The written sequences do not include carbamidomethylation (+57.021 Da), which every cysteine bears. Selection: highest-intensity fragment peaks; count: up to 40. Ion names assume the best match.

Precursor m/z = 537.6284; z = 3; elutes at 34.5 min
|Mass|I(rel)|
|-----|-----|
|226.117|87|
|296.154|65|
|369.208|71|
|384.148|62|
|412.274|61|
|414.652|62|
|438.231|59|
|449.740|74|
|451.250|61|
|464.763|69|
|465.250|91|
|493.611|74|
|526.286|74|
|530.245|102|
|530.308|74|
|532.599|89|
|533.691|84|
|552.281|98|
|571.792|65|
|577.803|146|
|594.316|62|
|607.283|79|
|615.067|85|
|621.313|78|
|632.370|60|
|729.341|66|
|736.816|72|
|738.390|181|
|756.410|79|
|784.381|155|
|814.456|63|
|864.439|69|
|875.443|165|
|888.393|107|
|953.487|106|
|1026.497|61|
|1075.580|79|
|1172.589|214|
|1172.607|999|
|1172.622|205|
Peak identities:
738.390,y5
875.443,y6
438.231,y6++
1172.607,y9
577.803,y9-H2O++
226.117,b2-NH3
621.313,int PSLHW
784.381,int PSLHWY
Potential peptides:
1. NKPVPSLHWYLEK [probable]
Modifications: none
Molecular formula: C77H115N19O19
Precursor mass error: +1.1 ppm
Intensity explained: 41%
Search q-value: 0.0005
Species: Chryseobacterium nematophagum

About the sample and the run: organism=Chryseobacterium nematophagum. The proteins underwent trypsin digestion. Acquired on timsTOF HT.